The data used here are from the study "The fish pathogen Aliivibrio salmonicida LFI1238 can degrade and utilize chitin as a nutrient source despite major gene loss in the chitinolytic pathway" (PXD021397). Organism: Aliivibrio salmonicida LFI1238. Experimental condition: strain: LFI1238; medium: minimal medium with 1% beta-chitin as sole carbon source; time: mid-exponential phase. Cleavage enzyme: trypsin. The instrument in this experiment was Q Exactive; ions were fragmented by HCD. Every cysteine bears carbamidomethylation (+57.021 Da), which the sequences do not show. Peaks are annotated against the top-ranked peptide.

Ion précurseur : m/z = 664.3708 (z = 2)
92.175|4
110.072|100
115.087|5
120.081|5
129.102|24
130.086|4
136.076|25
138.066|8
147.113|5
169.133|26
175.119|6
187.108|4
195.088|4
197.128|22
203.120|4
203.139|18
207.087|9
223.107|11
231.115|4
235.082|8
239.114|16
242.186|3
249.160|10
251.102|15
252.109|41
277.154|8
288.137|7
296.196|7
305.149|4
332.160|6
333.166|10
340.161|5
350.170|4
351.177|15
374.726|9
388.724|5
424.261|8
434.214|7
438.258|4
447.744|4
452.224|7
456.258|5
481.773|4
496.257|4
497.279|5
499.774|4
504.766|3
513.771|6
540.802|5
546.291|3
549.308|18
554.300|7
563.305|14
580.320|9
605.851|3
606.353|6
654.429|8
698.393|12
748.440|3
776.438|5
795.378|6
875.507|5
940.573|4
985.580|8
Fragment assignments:
203.14  y2 +IA
252.11  b2 +HN
351.18  b3 +V
452.22  b4 +T
580.32  b5 +K
776.44  b7 +PV
388.72  b7++
875.51  b8 +V
438.26  b8++
481.77  b9++ +S
563.31  b10++ +Y
235.08  b2-NH3
333.17  b3-H2O
434.21  b4-H2O
554.30  b10-H2O++
748.44  a7
169.13  internal-PV-CO
187.11  internal-VS
197.13  internal-PV
223.11  internal-SY-CO
249.16  internal-YI-CO
251.10  internal-SY
277.15  internal-YI
296.20  internal-PVV
332.16  internal-VSY-H2O
350.17  internal-VSY
546.29  internal-PVVSY
110.07  imm(H)
136.08  imm(Y)
Candidate sequences: {"HNVTKPVVSYIA": "99%"}
Molecular formula: C61H98N16O17; Calculated monoisotopic mass: 1326.7296 Da; Share of listed intensity explained: 63%; Backbone bonds with an ion: 8 of 11; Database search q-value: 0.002; Organism: Aliivibrio salmonicida; Peptide ends: one end was not made by the enzyme; Order taken from the database: H1-N2, P6-V7, I11-A12